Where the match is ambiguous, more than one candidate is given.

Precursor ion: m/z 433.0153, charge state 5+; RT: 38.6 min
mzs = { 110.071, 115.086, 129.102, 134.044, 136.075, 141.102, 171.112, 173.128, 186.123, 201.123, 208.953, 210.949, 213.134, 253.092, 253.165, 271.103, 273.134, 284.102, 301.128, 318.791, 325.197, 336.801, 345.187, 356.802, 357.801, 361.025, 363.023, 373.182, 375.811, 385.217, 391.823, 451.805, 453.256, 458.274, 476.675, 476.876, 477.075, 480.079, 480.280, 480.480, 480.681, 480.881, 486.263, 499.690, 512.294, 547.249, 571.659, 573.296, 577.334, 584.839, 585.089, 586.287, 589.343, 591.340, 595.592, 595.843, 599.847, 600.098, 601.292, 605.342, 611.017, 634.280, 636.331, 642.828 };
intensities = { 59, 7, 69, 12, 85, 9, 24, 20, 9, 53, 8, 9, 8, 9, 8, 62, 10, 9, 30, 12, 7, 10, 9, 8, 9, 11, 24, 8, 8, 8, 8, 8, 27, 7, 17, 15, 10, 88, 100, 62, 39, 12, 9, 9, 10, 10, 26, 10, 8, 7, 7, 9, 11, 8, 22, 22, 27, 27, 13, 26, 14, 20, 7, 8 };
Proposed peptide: DIRSEYKRMYGKSLYHD 0.90
Modified residues: none | Molecular formula: C95H145N27O29S | Theoretical neutral mass: 2160.0422 Da | Intensity explained: 27% | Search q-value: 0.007 | Organism: Homo sapiens | Neutral mass: 2160.040 Da | Residues the ladder does not order: D1-R3, S4-E5, Y6-K12, L14-Y15
Fragment annotation: [(134.044, "y1"), (271.103, "y2"), (547.249, "y4"), (634.280, "y5"), (385.217, "b3"), (601.292, "b5"), (253.092, "y2-H2O"), (373.182, "y6-NH3^2"), (201.123, "a2"), (573.296, "a5"), (486.263, "int. IRSE"), (110.071, "immonium H"), (136.075, "immonium Y")]

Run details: Derived from Homo sapiens. The peptides were not produced by a protease digestion step. Mass spectrometer: LTQ Orbitrap. Fragmentation method: HCD.